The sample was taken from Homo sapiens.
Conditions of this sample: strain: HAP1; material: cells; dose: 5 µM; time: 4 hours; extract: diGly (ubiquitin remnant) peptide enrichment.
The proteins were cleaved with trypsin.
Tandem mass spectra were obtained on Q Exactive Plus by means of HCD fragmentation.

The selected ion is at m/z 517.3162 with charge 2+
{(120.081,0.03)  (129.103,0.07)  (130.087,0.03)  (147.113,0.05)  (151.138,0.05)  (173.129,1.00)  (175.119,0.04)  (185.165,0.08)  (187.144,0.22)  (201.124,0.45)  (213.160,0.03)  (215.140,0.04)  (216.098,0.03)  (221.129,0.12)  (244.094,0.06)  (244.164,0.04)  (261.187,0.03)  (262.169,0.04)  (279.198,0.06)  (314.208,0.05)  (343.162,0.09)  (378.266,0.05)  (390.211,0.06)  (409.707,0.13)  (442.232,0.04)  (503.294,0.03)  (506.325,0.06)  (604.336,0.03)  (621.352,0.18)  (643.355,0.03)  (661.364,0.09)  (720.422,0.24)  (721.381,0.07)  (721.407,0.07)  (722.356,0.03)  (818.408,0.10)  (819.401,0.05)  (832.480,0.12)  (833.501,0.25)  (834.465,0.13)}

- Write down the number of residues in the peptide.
  Residues: 9.

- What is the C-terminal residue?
  Lysine (K)

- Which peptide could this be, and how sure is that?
  SLIVDQVQK[+4.0251]
Reliability: 0.99

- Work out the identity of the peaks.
  151.138: y1
279.198: y2
378.266: y3
506.325: y4
621.352: y5
720.422: y6
833.501: y7
201.124: b2
314.208: b3
261.187: y2-H2O
262.169: y2-NH3
173.129: a2
185.165: internal-IV-CO
213.160: internal-IV
216.098: internal-DQ-CO
244.094: internal-DQ
343.162: internal-VDQ
442.232: internal-VDQV